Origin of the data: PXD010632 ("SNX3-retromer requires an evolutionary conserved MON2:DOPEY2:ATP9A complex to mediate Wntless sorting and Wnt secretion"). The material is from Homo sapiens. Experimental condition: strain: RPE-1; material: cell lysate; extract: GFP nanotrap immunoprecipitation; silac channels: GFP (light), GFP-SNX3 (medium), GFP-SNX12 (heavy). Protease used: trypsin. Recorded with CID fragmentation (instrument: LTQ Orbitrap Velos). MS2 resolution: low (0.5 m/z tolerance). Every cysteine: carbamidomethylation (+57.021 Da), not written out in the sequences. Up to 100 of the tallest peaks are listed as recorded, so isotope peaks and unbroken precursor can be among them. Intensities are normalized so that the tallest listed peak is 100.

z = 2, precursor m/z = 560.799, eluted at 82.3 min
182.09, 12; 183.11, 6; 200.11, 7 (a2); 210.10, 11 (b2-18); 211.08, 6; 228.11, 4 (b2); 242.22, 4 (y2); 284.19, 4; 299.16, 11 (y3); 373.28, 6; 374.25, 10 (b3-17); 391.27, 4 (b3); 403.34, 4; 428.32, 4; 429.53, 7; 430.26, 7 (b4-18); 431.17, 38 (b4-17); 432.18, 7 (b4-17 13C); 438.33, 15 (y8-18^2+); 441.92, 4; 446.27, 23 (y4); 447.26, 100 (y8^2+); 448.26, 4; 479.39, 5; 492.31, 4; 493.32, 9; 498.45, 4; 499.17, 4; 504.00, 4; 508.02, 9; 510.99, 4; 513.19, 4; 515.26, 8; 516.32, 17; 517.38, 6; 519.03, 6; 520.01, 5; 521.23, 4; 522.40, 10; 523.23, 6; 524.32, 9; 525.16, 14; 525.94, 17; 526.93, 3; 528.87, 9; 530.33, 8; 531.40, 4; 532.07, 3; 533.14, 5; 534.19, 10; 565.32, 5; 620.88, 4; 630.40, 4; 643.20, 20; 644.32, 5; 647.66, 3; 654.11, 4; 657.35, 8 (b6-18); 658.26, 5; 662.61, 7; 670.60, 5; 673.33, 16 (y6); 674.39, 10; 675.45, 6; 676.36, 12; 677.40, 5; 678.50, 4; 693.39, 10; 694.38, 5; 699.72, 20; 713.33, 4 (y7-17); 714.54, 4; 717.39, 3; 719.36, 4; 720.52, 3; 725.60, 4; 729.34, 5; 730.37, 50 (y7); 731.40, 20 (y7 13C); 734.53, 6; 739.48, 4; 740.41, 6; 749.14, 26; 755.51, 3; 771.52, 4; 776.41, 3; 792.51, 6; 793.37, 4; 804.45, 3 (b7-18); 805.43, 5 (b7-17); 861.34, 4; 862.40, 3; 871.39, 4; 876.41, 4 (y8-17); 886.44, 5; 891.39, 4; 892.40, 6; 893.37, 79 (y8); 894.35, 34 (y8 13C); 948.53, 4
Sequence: QVYGLNFGSK[+8.0142]
Conf.: very strong, 99%
Chemical formula: C45[13C]6H77N11[15N]2O15; Share of listed intensity explained: 49%; Cleavages seen: 6 of 9; Protein: Protein enabled homolog (ENAH, Q8N8S7); Location: 85-94; Protein's organism: Homo sapiens; Precursor neutral mass: 1119.583 Da; Order not shown by the fragments: Q1-V2, L5-N6, S9-K10